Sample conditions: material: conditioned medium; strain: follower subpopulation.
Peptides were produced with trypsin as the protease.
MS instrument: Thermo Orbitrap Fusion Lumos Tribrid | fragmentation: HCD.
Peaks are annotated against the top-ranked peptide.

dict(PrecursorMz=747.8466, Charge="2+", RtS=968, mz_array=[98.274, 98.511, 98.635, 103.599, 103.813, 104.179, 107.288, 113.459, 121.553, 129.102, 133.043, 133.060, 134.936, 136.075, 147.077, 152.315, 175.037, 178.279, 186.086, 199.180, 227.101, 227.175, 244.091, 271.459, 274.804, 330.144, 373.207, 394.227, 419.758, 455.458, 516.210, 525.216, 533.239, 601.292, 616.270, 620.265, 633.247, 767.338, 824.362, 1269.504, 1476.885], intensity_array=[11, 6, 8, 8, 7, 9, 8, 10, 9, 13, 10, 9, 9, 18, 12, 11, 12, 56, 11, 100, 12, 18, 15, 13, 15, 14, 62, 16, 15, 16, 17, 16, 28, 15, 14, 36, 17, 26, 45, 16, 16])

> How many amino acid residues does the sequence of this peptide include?
13 residues.

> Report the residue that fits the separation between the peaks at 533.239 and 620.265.
The residue matching the gap of 87.026 is serine (S), residue mass 87.032.

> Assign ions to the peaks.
{"129.102": "y1-H2O", "133.043": "imm(C(cam))", "186.086": "QG internal", "199.180": "a2", "227.101": "PE internal", "227.175": "b2", "373.207": "y3", "516.210": "y4-NH3", "525.216": "y9-NH3++", "533.239": "y4", "620.265": "y5", "767.338": "y6", "824.362": "y7"}

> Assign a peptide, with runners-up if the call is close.
1. LISDNQGFSC[Carbamidomethyl]PEK (99%)

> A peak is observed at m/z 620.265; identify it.
That's y5 at m/z 620.265, in other words the last 5 residues (SCPEK), charge 1+.

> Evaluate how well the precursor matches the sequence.
m/z calculated: 747.8483. Resulting error: -2.3 ppm.

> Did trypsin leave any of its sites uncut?
Missed sites: 0.